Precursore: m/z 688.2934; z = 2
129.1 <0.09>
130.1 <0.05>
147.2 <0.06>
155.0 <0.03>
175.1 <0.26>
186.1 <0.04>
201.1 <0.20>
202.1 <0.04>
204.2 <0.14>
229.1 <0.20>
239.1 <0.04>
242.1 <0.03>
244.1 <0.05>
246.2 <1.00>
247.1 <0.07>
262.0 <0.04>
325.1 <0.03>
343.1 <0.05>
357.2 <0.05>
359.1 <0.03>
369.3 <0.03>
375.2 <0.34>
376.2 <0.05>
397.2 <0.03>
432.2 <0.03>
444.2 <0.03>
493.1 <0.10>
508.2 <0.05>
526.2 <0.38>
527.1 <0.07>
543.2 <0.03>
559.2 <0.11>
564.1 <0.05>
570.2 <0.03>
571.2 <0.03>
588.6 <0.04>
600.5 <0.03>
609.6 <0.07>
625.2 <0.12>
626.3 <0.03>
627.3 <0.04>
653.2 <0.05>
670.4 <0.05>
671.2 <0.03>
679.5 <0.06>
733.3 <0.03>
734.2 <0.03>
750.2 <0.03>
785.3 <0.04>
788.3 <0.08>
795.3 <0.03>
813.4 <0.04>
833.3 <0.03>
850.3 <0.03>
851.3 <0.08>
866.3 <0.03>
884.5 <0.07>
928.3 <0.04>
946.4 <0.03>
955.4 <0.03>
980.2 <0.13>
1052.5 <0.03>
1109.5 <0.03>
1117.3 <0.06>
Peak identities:
y1 +R 175.1
y2 +A 246.2
y3 +E 375.2
y4 +C(triox) 526.2
y5 +V 625.2
y6 +Y 788.3
y8 +GT 946.4
b2 +VE 229.1
b3 +N 343.1
b8 850.3
y3-H2O 357.2
y8-H2O 928.3
b3-H2O 325.1
b6-H2O 570.2
b7-H2O 733.3
b8-NH3 833.3
a2 201.1
y3 isotope 376.2
y4 isotope 527.1
y5 isotope 626.3
Candidate: VENSGTYVC(triox)EAR, strong, 90%
Modifications: trioxidation on C9 | Formula: C54H86N16O24S | Monoisotopic mass: 1374.5722 Da | Precursor mass error: +0.1 ppm | Explained intensity: 58% | Source protein: Titin (TTN, Q8WZ42) | Residues: 5853-5864 | Taxon: Homo sapiens | Order not fixed by the main ion series: V1-E2, G5-T6

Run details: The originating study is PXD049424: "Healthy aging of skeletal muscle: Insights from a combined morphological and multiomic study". The biological source of the sample is Homo sapiens. Conditions of this sample: material: skeletal muscle biopsy; clinical group: healthy (no neuromuscular disorder); extract: whole tissue protein lysate, tryptic digest. Digested with trypsin. For these measurements the instrument was Orbitrap Fusion Lumos and fragmentation was done by HCD. Fragment tolerance: 0.5 m/z.